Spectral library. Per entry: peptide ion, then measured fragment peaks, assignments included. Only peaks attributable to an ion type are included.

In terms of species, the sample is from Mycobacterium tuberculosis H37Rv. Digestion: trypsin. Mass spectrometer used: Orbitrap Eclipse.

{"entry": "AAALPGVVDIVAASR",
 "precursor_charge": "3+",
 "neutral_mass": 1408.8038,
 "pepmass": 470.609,
 "mz": [115.09, 143.08, 158.09, 175.12, 214.12, 254.15, 327.20, 333.19, 353.22, 387.20, 404.23, 468.25, 503.30, 580.35, 616.38, 731.41, 794.44, 830.47, 986.56],
 "intensity": [21, 14, 10, 42, 36, 31, 13, 31, 13, 10, 100, 62, 90, 17, 28, 58, 13, 24, 16],
 "annotation": ["a2", "b2", "y1-NH3", "y1", "b3", "internal-PGV", "b4", "y3", "internal-AALP", "y4-NH3", "y4", "internal-PGVVD", "y5", "b7", "y6", "y7", "b9", "y8", "y10"]}
How sure: very high